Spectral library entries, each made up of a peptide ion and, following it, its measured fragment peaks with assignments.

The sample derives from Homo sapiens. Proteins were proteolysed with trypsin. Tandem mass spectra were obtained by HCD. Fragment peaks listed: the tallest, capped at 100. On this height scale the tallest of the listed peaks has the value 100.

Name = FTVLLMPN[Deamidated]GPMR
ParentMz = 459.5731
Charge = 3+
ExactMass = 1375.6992
ion 98.10: 2 / ion 103.05: 2
ion 104.05: 99 = imm. M / ion 106.05: 2
ion 113.07: 3 / ion 116.07: 2
ion 120.07: 3 / ion 120.08: 41 = imm. F
ion 129.10: 2 / ion 132.08: 5
ion 141.14: 6 / ion 147.11: 2
ion 158.09: 7 = y1-NH3 / ion 167.08: 3
ion 169.13: 12 / ion 173.13: 10 = int TV-CO
ion 175.12: 21 = y1 / ion 176.11: 10
ion 183.11: 3 = int TV-H2O / ion 185.16: 11 = int VL-CO
ion 197.13: 18 / ion 199.18: 9 = int LL-CO
ion 201.11: 2 = int MP-CO / ion 201.12: 12 = int TV
ion 202.11: 3 = y3++ / ion 203.14: 4
ion 204.13: 8 / ion 211.14: 2
ion 213.09: 16 = int PN[Deamidated] / ion 213.16: 26 = int VL
ion 217.14: 2 = int LM-CO / ion 221.13: 13 = a2
ion 227.17: 20 = int LL / ion 229.10: 6 = int MP
ion 231.11: 21 = b2-H2O / ion 233.16: 3
ion 245.13: 5 = int LM / ion 247.11: 18
ion 248.16: 5 / ion 249.12: 13 = b2
ion 261.16: 5 / ion 270.11: 3 = int PN[Deamidated]G
ion 271.18: 2 / ion 275.10: 11
ion 285.16: 2 / ion 296.20: 13 = int TVL-H2O
ion 310.21: 3 / ion 314.21: 24 = int TVL
ion 326.24: 12 = int VLL / ion 327.65: 11
ion 330.18: 52 = b3-H2O / ion 336.66: 100 = y6++
ion 344.20: 17 / ion 348.19: 21 = b3
ion 362.15: 7 / ion 362.20: 10
ion 374.24: 3 / ion 386.19: 3 = y3-NH3
ion 395.23: 3 / ion 398.24: 3
ion 399.30: 2 / ion 402.18: 2 = y7++
ion 403.21: 13 = y3 / ion 409.28: 13
ion 411.26: 2 / ion 414.27: 11
ion 415.27: 14 / ion 416.26: 9
ion 422.20: 2 / ion 427.29: 8 = int TVLL
ion 433.28: 15 / ion 443.21: 7 = y4-NH3
ion 443.26: 16 = b4-H2O / ion 457.28: 13 = int VLLM
ion 461.22: 32 / ion 461.28: 13
ion 475.23: 3 / ion 499.29: 3
ion 508.31: 7 / ion 509.33: 2
ion 527.35: 3 / ion 528.36: 14
ion 529.26: 3 / ion 529.35: 8
ion 540.32: 2 / ion 546.36: 7
ion 556.35: 16 = b5-H2O / ion 557.25: 9
ion 558.23: 12 = y5-NH3 / ion 559.24: 3
ion 564.32: 2 / ion 575.26: 99 = y5
ion 607.38: 11 / ion 612.28: 2
ion 641.44: 3 / ion 654.30: 17
ion 672.31: 91 = y6 / ion 720.46: 11
ion 803.50: 2 / ion 916.43: 2 = y8
$$$$
Assignment confidence: 99%

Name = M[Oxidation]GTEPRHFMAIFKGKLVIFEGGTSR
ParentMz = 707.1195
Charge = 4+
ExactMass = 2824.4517
ion 120.08: 15 = imm. F / ion 129.10: 8
ion 136.08: 3 / ion 141.07: 2 = b2-CH4SO
ion 175.12: 4 = y1 / ion 185.16: 6 = int LV-CO
ion 201.12: 2 / ion 205.06: 12 = b2
ion 213.09: 2 / ion 213.16: 5 = int LV
ion 228.13: 2 / ion 233.17: 8 = int IF-CO
ion 249.12: 6 = int FE-CO / ion 249.16: 2
ion 261.16: 8 = int IF / ion 262.15: 4 = y2
ion 276.17: 4 = int FK / ion 277.12: 7 = int FE
ion 288.10: 4 = b3-H2O / ion 326.17: 2
ion 363.20: 2 = y3 / ion 377.18: 5 = y7++
ion 413.19: 6 = b7++ / ion 417.14: 4 = b4-H2O
ion 420.22: 14 = y4 / ion 435.15: 6 = b4
ion 440.72: 2 / ion 454.72: 2
ion 455.23: 2 / ion 459.23: 2 = y5-H2O
ion 472.72: 5 / ion 477.24: 100 = y5
ion 486.72: 15 = b8++ / ion 552.24: 14 = b9++
ion 555.76: 5 / ion 578.75: 2 = b10-H2O++
ion 587.76: 23 = b10++ / ion 603.31: 2
ion 606.28: 70 = y6 / ion 620.99: 2 = b16+++
ion 621.32: 2 / ion 630.30: 5
ion 644.30: 7 = b11++ / ion 648.35: 2
ion 654.01: 6 = b17+++ / ion 655.34: 2
ion 661.37: 2 / ion 668.03: 2
ion 670.38: 2 / ion 673.44: 5
ion 682.71: 4 / ion 684.61: 3
ion 686.37: 2 / ion 686.86: 2
ion 691.12: 10 = precursor-CH4SO++++ / ion 691.37: 15 = precursor-CH4SO++++ M+1
ion 691.60: 11 / ion 691.73: 12
ion 692.04: 15 / ion 696.41: 4 = y13++
ion 702.61: 7 = precursor-H2O++++ / ion 702.87: 10 = precursor-NH3++++
ion 703.12: 12 = precursor-NH3++++ M+1 / ion 717.84: 4 = b12++
ion 731.39: 2 / ion 740.73: 7 = b19+++
ion 750.38: 6 / ion 753.35: 86 = y7
ion 763.95: 2 / ion 769.94: 8 = y14++
ion 773.37: 2 = b13-NH3++ / ion 773.88: 2 = b13-NH3++ M+1
ion 774.38: 2 = b13-NH3++ M+2 / ion 783.75: 6 = b20+++
ion 786.53: 9 / ion 797.78: 2 = y21+++
ion 798.12: 11 / ion 820.50: 2
ion 825.36: 10 = b7 / ion 826.49: 2 = y15++
ion 826.98: 3 = y15++ M+1 / ion 830.90: 6
ion 862.00: 7 = y16++ / ion 866.44: 34 = y8
ion 927.51: 6 = y17++ / ion 928.50: 2
ion 934.60: 2 / ion 965.51: 14 = y9
ion 970.64: 4 / ion 972.45: 2 = b8
ion 980.52: 6 = b17++ / ion 1005.06: 2
ion 1023.48: 2 / ion 1037.07: 3 = b18++
ion 1037.55: 6 / ion 1078.59: 7 = y10
ion 1117.70: 2 / ion 1174.51: 2 = b10
ion 1264.71: 2 / ion 1287.59: 2 = b11
$$$$
Assignment confidence: 99%